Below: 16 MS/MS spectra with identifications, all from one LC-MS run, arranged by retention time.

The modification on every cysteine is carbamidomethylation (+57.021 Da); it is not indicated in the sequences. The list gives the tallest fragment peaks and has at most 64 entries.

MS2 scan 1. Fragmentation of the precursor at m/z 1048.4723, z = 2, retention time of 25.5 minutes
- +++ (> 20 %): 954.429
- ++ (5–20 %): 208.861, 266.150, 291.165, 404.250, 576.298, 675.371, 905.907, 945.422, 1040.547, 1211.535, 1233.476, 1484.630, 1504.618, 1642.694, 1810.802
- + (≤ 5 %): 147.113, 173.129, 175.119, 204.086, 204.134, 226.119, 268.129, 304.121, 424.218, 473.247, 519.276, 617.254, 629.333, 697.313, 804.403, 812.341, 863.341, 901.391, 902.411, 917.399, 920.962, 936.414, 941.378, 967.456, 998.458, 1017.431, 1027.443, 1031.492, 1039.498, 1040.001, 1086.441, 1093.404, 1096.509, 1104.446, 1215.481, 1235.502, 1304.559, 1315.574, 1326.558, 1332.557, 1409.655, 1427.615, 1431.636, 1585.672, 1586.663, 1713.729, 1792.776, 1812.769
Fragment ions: y1 = 147.113, y2 = 204.134, internal-PAG = 226.119, internal-PPA = 266.150, b3-H2O = 268.129, y3 = 291.165, y4 = 404.250, internal-PPAGT = 424.218, y5 = 519.276, y6 = 576.298, y7 = 675.371, y8 = 804.403, y18²⁺ = 905.907, y19-H2O²⁺ = 945.422, y19²⁺ = 954.429, y9 = 967.456, y10 = 1096.509, y11 = 1211.535, y12 = 1326.558, y13 = 1427.615, y14 = 1484.630, y15 = 1585.672, y15 isotope = 1586.663, y16 = 1642.694, y17 = 1713.729, y18-H2O = 1792.776, y18 = 1810.802
Rank 1: TSPPAGTGTDDEYEVGDLSGK
Estimated confidence: 99%

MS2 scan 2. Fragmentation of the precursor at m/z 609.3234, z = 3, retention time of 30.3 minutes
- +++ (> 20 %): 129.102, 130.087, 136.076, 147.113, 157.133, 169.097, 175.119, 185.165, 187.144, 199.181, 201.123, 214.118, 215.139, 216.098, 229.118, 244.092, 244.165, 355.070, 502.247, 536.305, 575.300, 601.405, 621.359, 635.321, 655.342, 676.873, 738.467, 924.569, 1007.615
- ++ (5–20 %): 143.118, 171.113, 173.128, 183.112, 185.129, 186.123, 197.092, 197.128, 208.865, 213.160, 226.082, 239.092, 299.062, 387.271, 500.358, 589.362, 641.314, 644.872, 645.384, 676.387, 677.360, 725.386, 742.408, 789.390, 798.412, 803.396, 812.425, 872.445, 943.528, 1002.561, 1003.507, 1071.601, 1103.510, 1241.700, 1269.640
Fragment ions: y1 = 175.119, a2 = 186.123, b2-NH3 = 197.092, b2 = 214.118, y3 = 387.271, y4 = 500.358, y9²⁺ = 536.305, y11-CH4SO²⁺ = 589.362, y5 = 601.405, y11²⁺ = 621.359, y12-H2O²⁺ = 676.387, y12-NH3²⁺ = 676.873, y6 = 738.467, y13²⁺ = 742.408, y14-NH3²⁺ = 798.412, y8 = 924.569, y9 = 1071.601, y11 = 1241.700
Rank 1: VNENQGLM[+15.9949]SVHTLLVR
Estimated confidence: 99%

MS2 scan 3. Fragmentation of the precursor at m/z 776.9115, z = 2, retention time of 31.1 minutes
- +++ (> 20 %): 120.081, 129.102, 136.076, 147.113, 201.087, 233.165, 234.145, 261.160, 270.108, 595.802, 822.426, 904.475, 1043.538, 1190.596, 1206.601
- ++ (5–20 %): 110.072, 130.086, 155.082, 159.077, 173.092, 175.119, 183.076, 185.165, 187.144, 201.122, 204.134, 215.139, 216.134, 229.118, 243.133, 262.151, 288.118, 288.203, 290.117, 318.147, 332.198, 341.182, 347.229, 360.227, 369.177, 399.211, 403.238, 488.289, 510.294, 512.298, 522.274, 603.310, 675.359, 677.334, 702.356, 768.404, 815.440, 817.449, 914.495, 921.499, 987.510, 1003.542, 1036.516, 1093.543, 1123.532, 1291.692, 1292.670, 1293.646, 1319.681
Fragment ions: immonium F = 120.081, y1-H2O = 129.102, y1-NH3 = 130.086, y1 = 147.113, y2 = 204.134, a2 = 233.165, b2 = 261.160, internal-AAM[+15.9949] = 290.117, internal-AM[+15.9949]V = 318.147, b3 = 332.198, y4 = 360.227, b4 = 403.238, y5 = 488.289, y6 = 603.310, precursor-NH3²⁺ = 768.404, y8 = 817.449, y9 = 904.475, y10 = 1003.542, y13 = 1292.670
Rank 1: IFAAM[+15.9949]VSTLDQGVGK
Estimated confidence: 90%
Probably mixed in: TITRDDLVEYISK (2+, m/z 776.91): b2 = 215.139, y2 = 234.145, y3 = 347.229, y4 = 510.294, b8 = 914.495, b9 = 1043.538, b10 = 1206.601, b11 = 1319.681

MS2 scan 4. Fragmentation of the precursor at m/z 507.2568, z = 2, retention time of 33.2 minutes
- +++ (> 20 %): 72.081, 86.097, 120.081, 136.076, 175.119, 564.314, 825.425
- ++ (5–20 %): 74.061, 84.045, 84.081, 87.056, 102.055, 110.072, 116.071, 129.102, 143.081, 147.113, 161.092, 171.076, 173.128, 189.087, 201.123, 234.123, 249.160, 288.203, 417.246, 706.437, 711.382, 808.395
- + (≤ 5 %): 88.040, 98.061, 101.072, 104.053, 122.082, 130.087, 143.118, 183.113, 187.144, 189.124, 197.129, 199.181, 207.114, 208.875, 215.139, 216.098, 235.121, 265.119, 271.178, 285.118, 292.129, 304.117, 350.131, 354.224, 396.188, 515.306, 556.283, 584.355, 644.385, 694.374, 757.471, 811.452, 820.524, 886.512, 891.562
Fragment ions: immonium T = 74.061, immonium E-H2O = 84.045, immonium L/I = 86.097, immonium N = 87.056, immonium E = 102.055, immonium F = 120.081, a2 = 161.092, b2-H2O = 171.076, y1 = 175.119, b2 = 189.087, internal-TN = 216.098, y2-NH3 = 271.178, b3-H2O = 285.118, y2 = 288.203, y3 = 417.246, y4 = 564.314, y5 = 711.382, y6-NH3 = 808.395, y6 = 825.425
Rank 1: STNFFEIR
Estimated confidence: 99%

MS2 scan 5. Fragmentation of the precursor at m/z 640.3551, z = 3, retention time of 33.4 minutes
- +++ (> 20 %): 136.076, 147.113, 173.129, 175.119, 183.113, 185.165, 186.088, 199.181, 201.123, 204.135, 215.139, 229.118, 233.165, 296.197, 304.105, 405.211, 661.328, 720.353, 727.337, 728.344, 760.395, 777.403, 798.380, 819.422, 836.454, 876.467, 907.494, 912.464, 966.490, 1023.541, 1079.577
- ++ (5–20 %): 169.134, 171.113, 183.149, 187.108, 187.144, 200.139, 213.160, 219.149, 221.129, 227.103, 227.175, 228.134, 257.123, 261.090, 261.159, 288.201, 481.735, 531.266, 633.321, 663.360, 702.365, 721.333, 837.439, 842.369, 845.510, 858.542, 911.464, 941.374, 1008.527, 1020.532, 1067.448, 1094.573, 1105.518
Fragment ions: y1 = 147.113, y2-NH3 = 187.108, y2 = 204.135, b9²⁺ = 481.735, b10²⁺ = 531.266, b7 = 728.344, y8 = 858.542
Rank 1: NGM[+15.9949]RPGVPHVLLVITDGK
Estimated confidence: 90%
Probably mixed in: VTLFVSDISGNK (2+, m/z 640.35): b2 = 201.123, y4 = 405.211, y6 = 633.321, y7 = 720.353, y8 = 819.422, y9 = 966.490, y10 = 1079.577

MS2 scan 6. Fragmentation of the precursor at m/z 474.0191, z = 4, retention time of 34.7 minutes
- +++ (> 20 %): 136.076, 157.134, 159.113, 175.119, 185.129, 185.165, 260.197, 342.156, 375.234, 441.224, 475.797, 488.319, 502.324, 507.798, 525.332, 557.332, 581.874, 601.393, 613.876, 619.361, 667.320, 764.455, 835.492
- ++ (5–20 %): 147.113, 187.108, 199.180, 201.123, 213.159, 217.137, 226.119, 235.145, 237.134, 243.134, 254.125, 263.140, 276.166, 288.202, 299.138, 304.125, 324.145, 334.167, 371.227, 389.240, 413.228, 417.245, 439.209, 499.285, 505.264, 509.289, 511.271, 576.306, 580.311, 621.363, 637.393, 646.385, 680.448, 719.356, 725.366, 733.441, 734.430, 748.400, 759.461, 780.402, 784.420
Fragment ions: y1 = 175.119, y2 = 288.202, b3-H2O = 324.145, b6²⁺ = 334.167, b3 = 342.156, a4 = 413.228, b4 = 441.224, y8-CH4SO²⁺ = 475.797, y8-NH3²⁺ = 499.285, y8²⁺ = 507.798, y9-CH4SO²⁺ = 525.332, y9²⁺ = 557.332, y10-CH4SO²⁺ = 581.874, y10²⁺ = 613.876, b6 = 667.320, y6-CH4SO = 680.448, b7 = 780.402
Rank 1: GFHVPELVNRPM[+15.9949]LVLR
Estimated confidence: 90%

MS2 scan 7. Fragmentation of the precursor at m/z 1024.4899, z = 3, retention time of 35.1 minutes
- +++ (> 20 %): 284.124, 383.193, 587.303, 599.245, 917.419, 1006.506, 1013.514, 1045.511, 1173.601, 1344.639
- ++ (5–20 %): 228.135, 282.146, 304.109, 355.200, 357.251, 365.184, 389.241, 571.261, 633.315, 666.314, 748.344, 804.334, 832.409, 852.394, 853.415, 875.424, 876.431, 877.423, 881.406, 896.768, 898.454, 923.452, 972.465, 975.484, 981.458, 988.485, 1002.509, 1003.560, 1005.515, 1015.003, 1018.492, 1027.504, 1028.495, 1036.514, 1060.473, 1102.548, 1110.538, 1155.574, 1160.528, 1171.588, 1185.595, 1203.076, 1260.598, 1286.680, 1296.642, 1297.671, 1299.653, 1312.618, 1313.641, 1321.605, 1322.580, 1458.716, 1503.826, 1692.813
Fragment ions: b2 = 228.135, b3-NH3 = 282.146, internal-PAD = 284.124, b4-NH3 = 383.193, y3 = 389.241, y10²⁺ = 587.303, internal-PADWE = 599.245, y5 = 633.315, b7-NH3 = 666.314, y6 = 748.344, b8-NH3 = 852.394, y7 = 876.431, precursor-H2O³⁺ = 1018.492, y18-H2O²⁺ = 1028.495, y10-H2O = 1155.574, y10 = 1173.601, y11 = 1286.680
Rank 1: QVATPADWEPGKDCMVLPTVKDEDLEK
Estimated confidence: 90%

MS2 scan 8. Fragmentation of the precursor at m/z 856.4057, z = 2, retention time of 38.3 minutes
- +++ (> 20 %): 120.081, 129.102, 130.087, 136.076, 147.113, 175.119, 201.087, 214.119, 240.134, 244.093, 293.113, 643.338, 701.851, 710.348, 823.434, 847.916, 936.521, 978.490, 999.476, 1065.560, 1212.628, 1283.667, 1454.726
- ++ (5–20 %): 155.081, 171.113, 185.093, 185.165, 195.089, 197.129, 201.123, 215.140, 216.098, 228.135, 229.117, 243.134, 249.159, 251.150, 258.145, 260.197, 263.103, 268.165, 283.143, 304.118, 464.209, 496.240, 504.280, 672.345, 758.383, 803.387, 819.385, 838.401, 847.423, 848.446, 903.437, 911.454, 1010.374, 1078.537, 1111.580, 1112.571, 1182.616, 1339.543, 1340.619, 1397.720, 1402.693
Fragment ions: y1-H2O = 129.102, y1-NH3 = 130.087, immonium Y = 136.076, y1 = 147.113, b2 = 195.089, y2 = 260.197, y12²⁺ = 701.851, precursor-H2O²⁺ = 847.423, precursor-NH3²⁺ = 847.916, b9 = 1010.374, y11-H2O = 1283.667, b12 = 1339.543, y12 = 1402.693
Rank 1: HGDTYASDYLTDILK
Estimated confidence: 90%

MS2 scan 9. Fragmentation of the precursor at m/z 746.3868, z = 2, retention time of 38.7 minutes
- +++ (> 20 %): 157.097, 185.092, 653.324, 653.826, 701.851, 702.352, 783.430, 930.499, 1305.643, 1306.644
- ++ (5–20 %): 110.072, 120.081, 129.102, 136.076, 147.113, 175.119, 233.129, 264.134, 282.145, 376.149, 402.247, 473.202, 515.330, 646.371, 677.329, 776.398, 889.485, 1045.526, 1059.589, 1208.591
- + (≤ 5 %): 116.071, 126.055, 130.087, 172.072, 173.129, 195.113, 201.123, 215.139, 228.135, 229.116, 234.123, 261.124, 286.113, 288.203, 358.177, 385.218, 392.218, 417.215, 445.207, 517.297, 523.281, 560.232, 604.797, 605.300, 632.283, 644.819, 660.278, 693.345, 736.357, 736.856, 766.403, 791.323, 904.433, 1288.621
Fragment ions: immonium F = 120.081, y1-H2O = 129.102, y1-NH3 = 130.087, y1 = 147.113, b2 = 172.072, b3 = 286.113, y4 = 517.297, y5 = 677.329, y6 = 776.398, y7 = 889.485, y9 = 1059.589
Rank 1: GNNFGLLVCLQEK
Estimated confidence: 90%

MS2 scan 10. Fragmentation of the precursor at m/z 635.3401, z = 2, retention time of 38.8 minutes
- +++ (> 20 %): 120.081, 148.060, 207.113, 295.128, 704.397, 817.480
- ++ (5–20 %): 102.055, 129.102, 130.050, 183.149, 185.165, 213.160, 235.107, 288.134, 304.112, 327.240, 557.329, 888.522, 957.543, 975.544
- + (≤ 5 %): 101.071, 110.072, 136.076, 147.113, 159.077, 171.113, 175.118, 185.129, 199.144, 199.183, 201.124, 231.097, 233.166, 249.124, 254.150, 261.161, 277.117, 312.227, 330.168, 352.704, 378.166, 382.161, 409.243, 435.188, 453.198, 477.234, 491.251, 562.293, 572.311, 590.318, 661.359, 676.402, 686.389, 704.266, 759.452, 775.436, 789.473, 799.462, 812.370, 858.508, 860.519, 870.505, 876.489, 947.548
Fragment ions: immonium E = 102.055, immonium F = 120.081, y1-H2O = 130.050, y1 = 148.060, internal-AS = 159.077, internal-IA = 185.129, internal-VV = 199.144, internal-VT = 201.124, internal-SF-CO = 207.113, internal-TE = 231.097, internal-FI-CO = 233.166, internal-SF = 235.107, internal-FI = 261.161, y2-H2O = 277.117, y2 = 295.128, b3 = 327.240, internal-VTE = 330.168, b6²⁺ = 352.704, internal-TEF = 378.166, y3 = 382.161, b7²⁺ = 409.243, y4-H2O = 435.188, y4 = 453.198, internal-VTEF = 477.234, internal-TEFI = 491.251, b5 = 557.329, a6 = 676.402, b6-H2O = 686.389, b6 = 704.397, b7 = 817.480, a8 = 860.519, b8-H2O = 870.505, b8 = 888.522, b9-H2O = 957.543, b9 = 975.544
Rank 1: KVVTEFIASFE
Estimated confidence: 99%

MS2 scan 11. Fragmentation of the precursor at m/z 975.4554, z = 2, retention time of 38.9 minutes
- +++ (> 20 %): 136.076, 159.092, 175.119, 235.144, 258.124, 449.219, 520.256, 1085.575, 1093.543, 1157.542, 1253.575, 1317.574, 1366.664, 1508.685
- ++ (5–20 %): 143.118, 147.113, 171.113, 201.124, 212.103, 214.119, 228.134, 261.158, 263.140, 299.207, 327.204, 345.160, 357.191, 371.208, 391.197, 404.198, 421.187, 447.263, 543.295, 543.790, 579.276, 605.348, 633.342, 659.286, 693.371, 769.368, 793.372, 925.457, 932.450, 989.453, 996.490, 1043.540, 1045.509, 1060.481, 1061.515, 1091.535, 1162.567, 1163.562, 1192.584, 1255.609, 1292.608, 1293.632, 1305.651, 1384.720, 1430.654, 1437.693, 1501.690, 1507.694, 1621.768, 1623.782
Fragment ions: immonium Y = 136.076, immonium W = 159.092, y1 = 175.119, a2 = 235.144, internal-WA = 258.124, b2 = 263.140, internal-ALC = 345.160, internal-VWA = 357.191, internal-WAL = 371.208, b3 = 449.219, b4 = 520.256, y10²⁺ = 579.276, a5 = 605.348, b5 = 633.342, y11²⁺ = 659.286, y6 = 769.368, b6 = 793.372, y8-CH4SO = 925.457, y8 = 989.453, y9-CH4SO = 996.490, y9 = 1060.481, y10-CH4SO = 1093.543, y10 = 1157.542, y11-CH4SO = 1253.575, y11 = 1317.574, y12-CH4SO = 1366.664, y12 = 1430.654, y13-CH4SO = 1437.693, y13 = 1501.690, y14-CH4SO = 1623.782
Rank 1: YVWALCPAGYYM[+15.9949]QGVR
Estimated confidence: 99%

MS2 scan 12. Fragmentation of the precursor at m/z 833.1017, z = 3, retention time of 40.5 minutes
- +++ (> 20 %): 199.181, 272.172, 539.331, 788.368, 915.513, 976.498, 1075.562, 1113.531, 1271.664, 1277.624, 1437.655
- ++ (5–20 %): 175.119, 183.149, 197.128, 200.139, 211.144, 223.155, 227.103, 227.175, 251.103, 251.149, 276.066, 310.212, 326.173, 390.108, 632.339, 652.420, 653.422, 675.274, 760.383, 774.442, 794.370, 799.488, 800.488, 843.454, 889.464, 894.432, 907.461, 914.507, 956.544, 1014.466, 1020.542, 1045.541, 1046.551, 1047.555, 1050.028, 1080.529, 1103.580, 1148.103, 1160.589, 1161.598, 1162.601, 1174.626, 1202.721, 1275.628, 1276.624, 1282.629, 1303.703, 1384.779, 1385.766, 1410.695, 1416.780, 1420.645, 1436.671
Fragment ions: b6 = 675.274, y7 = 774.442, b7 = 788.368, y8 = 889.464, y9 = 976.498, b9 = 1014.466, y10 = 1075.562, b10 = 1113.531, y11 = 1174.626, y13 = 1384.779
Rank 1: GHHVDEIPEVPLVVSDGIESLQK
Estimated confidence: 90%

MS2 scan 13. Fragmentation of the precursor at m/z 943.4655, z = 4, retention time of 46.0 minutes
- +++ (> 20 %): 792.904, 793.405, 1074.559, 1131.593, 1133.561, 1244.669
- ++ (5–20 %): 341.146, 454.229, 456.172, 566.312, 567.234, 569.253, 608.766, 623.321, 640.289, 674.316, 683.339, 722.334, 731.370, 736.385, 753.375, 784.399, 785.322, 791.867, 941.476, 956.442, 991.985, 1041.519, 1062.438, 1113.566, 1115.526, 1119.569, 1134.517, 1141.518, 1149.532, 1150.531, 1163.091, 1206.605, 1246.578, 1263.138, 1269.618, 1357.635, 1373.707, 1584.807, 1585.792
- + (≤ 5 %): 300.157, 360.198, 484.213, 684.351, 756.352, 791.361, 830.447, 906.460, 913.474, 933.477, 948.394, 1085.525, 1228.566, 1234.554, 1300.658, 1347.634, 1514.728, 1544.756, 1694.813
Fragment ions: internal-GIE = 300.157, internal-PGIEDG = 569.253, y11-NH3²⁺ = 683.339, b8 = 785.322, y16²⁺ = 941.476, b9 = 948.394, y17²⁺ = 991.985, y18²⁺ = 1041.519, b10 = 1062.438, y20²⁺ = 1119.569, y9 = 1141.518, y21²⁺ = 1163.091, y22²⁺ = 1206.605, b12-H2O = 1228.566, b12 = 1246.578, y23²⁺ = 1263.138, y10 = 1269.618
Rank 1: TPGIEDGDYNAIISSGVVTAAYGHIKPPAFYEMMR
Estimated confidence: 90%

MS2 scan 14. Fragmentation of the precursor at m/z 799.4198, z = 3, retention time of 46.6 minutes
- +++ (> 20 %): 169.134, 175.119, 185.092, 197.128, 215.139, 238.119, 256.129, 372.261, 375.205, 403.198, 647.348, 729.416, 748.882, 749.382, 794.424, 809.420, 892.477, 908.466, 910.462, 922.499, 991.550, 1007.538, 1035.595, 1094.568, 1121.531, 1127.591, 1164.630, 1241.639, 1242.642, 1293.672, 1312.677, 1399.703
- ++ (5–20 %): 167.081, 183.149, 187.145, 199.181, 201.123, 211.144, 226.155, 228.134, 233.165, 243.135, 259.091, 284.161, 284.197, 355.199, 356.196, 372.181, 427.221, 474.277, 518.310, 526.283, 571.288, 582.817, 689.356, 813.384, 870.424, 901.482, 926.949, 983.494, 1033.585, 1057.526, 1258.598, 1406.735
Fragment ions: b3 = 284.197, y3 = 372.261, b8 = 892.477, y15²⁺ = 926.949, y16²⁺ = 983.494, b9 = 991.550, y9 = 1121.531, y10 = 1258.598
Rank 1: LGLFLNFSVFHYEINDDPKK
Estimated confidence: 90%

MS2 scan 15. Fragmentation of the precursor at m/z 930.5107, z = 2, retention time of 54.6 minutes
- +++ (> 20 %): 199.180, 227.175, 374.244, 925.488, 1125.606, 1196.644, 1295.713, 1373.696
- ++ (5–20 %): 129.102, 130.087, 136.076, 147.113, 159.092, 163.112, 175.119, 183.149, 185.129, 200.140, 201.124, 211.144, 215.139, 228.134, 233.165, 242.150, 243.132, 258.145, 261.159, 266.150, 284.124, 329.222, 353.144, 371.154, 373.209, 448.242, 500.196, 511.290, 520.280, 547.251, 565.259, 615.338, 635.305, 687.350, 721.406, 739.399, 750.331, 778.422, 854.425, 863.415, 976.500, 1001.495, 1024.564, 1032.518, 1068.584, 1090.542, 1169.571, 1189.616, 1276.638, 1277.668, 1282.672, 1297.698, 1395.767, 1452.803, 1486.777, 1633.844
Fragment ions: y1-H2O = 129.102, y1-NH3 = 130.087, y1 = 147.113, internal-LP-CO = 183.149, a2 = 199.180, internal-NL-CO = 200.140, internal-LP = 211.144, b2 = 227.175, internal-NL = 228.134, internal-IF-CO = 233.165, y2-H2O = 258.145, internal-IF = 261.159, y3 = 373.209, b3 = 374.244, internal-PSVNL = 511.290, y4 = 520.280, y5 = 635.305, y12²⁺ = 687.350, y6 = 750.331, y7 = 863.415, y8 = 976.500, y9 = 1090.542, y10 = 1189.616, y11 = 1276.638, y12 = 1373.696, y13 = 1486.777, y14 = 1633.844
Rank 1: IIFLPSVNLLDDFPEK
Estimated confidence: 99%

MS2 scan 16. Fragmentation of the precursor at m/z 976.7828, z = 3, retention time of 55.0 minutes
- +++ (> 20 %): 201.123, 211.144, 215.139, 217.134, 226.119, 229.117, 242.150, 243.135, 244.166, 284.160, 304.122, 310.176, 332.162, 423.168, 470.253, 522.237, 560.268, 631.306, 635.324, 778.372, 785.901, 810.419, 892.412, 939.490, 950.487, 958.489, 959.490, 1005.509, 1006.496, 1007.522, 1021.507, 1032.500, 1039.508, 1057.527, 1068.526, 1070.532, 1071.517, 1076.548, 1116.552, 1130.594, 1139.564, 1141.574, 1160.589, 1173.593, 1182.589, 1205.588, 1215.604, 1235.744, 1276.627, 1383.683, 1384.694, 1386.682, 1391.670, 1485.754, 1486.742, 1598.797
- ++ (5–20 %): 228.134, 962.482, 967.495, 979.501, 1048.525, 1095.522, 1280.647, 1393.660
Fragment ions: y2 = 310.176, b3 = 423.168, b4 = 522.237, y4 = 560.268, y5 = 631.306, b5 = 635.324, y6 = 778.372, y7 = 892.412, y8 = 1005.509, y9 = 1076.548, y10 = 1205.588, y11 = 1391.670
Rank 1: VYCVIGDAESAEGSVWEALNFASYYK
Estimated confidence: 90%

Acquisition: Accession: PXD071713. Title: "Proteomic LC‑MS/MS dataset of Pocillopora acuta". The sample was obtained from Pocillopora acuta. The sample: material: whole larvae (pool of 10); time: stage 4 settler. Digestion enzyme: trypsin. Fragmentation: HCD; instrument: Q Exactive HF.